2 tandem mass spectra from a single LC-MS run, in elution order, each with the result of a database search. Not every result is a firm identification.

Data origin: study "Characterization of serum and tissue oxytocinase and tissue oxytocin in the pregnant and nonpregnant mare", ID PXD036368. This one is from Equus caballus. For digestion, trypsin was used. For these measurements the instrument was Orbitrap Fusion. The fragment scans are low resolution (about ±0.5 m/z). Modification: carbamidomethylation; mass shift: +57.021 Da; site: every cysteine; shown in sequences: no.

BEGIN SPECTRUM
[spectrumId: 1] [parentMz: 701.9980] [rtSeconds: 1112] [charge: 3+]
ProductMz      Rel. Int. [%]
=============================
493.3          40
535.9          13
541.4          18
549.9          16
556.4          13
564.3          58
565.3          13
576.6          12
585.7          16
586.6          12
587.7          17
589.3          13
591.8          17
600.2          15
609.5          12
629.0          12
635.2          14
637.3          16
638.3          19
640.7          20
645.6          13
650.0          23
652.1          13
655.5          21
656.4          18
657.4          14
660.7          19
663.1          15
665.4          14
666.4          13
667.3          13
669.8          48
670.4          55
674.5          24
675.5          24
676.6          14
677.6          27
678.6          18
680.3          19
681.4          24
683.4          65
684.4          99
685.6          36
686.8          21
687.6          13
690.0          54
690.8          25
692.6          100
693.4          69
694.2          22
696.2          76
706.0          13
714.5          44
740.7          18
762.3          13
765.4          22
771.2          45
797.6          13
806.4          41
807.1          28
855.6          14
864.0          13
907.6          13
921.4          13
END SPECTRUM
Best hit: QAQQERDELAEEIAN[Deamidated]SSGK
How sure: speculative, 30%
Peaks accounted for: y5 493.3, y6 564.3, y8 806.4, b9²⁺ 549.9, b11²⁺ 650.0, b12²⁺ 714.5, b13²⁺ 771.2, b15²⁺ 864.0, b16²⁺ 907.6, prec-H2O³⁺ 696.2, y6+i 565.3

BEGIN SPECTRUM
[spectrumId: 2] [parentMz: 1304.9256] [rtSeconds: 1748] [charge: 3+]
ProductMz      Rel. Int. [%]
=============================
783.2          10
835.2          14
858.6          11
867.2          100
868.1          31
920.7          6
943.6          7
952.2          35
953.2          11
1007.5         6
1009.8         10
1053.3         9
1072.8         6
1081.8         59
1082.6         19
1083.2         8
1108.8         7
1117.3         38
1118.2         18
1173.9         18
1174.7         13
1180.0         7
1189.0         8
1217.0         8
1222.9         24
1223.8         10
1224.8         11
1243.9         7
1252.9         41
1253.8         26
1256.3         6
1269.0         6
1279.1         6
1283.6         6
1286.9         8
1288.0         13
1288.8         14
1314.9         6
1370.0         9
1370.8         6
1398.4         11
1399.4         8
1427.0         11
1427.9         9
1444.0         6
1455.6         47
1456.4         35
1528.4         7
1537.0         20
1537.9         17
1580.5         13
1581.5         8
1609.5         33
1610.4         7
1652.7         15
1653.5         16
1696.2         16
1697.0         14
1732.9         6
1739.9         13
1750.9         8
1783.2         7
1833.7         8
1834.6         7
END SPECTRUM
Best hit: FVTSSSSGSYGGGYAGTLAGSDGLPAGN[Deamidated]EKETM[Oxidation]QNLNDR
How sure: tentative, 60%
Lower-ranked matches: FVTSSSSGSYGGGYAGTLAGSDGLPAGNEKETM[Oxidation]QN[Deamidated]LNDR [speculative, 15%]; FVTSSSSGSYGGGYAGTLAGSDGLPAGNEKETM[Oxidation]QNLN[Deamidated]DR [speculative, 10%]
Peaks accounted for for the first candidate: y8 1007.5, y23²⁺ 1224.8, y24²⁺ 1252.9, y25²⁺ 1288.8, y26²⁺ 1370.0, y27²⁺ 1398.4, y28²⁺ 1427.0, y29²⁺ 1455.6, y30²⁺ 1537.0, y31²⁺ 1580.5, y32²⁺ 1609.5, y33²⁺ 1652.7, y34²⁺ 1696.2, y35²⁺ 1739.9, y36²⁺ 1783.2, y37²⁺ 1833.7, y37³⁺ 1222.9, b19 1750.9, y30-H2O²⁺ 1528.4, b19-H2O 1732.9, y22³⁺ or y13²⁺ 783.2, b19-H2O²⁺ or y15²⁺ 867.2, y28³⁺ or y17²⁺ 952.2, y20²⁺ or b24-H2O²⁺ 1081.8, b12 or y21²⁺ 1117.3